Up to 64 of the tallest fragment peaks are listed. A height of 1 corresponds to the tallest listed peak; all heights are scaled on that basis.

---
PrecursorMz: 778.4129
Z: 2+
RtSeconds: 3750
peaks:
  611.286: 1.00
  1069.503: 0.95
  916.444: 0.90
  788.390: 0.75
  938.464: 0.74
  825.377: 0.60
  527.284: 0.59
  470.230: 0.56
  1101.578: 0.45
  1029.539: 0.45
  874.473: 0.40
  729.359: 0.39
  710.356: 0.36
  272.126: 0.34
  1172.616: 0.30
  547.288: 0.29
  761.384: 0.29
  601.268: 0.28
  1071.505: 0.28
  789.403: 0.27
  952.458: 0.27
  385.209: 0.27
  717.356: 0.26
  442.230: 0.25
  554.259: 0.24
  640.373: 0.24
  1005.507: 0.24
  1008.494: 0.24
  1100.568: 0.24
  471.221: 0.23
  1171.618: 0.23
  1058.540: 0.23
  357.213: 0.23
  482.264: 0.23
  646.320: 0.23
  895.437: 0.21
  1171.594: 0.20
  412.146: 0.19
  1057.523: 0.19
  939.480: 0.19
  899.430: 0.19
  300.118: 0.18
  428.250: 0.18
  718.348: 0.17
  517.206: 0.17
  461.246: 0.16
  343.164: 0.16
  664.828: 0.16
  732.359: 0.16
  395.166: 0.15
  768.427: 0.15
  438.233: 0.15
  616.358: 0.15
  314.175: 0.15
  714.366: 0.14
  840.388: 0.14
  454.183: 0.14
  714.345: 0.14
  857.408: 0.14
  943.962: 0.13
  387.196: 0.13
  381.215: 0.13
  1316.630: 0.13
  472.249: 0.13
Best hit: AEALAALQAANEDLR
Assignment confidence: 99%
Elemental formula: C65H110N20O24; Calculated monoisotopic mass: 1554.8002 Da; Share of listed intensity explained: 31%; Bonds covered: 8 of 14; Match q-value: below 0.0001; Source protein: Janus kinase and microtubule-interacting protein 3 (JAKMIP3, Q5VZ66); Protein's organism: Homo sapiens; Residues the ladder does not order: A1-A3, N11-R15
Assigned peaks:
- y5, 646.320
- y6 +A, 717.356
- y7 +A, 788.390
- y8 +Q, 916.444
- y9 +L, 1029.539
- y10 +A, 1100.568
- y11 +A, 1171.618
- b3 +AEA, 272.126
- b4 +L, 385.209
- b6 +AA, 527.284
- b7 +L, 640.373
- b8 +Q, 768.427
- y8-NH3, 899.430
- b5-H2O, 438.233
- a4, 357.213
- int EAL, 314.175
- y11 iso1, 1172.616

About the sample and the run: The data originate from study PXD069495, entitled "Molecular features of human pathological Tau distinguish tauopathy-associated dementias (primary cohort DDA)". Sample organism: Homo sapiens. Sample conditions: material: cerebral cortex; clinical group: chronic traumatic encephalopathy; extract: sarkosyl-insoluble fraction. The peptides result from digestion with trypsin. Data were collected on timsTOF Pro.